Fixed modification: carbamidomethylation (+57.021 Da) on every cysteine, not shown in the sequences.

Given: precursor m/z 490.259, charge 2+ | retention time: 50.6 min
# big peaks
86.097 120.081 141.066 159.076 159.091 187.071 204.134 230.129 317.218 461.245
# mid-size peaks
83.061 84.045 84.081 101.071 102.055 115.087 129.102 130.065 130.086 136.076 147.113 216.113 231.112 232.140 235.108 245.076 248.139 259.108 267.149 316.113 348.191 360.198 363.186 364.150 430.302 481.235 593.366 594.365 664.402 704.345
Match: ADEAYLIGK, near certain
Theoretical neutral mass: 978.5022 Da
Matched intensity: 46%
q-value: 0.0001
Source protein: Pyruvate carboxylase (PC, A0A671YZ76)
Measured neutral mass: 978.503 Da
Order not shown by the fragments: A1-D2
Peak assignments: [(204.13, "y(2)"), (159.08, "a(2)"), (317.22, "y(3)"), (86.10, "imm. L/I"), (187.07, "b(2)"), (102.06, "imm. E"), (136.08, "imm. Y"), (316.11, "b(3)"), (129.10, "y(1)-H2O"), (147.11, "y(1)"), (430.30, "y(4)"), (348.19, "AYL internal"), (84.05, "imm. E-H2O"), (130.09, "y(1)-NH3"), (364.15, "EAY internal"), (84.08, "imm. K-NH3"), (593.37, "y(5)"), (664.40, "y(6)")]

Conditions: This one is from Sparus aurata. The sample: material: liver; trial: overcrowding; time: 54 days. Protein cleavage by trypsin. Instrument = Q Exactive.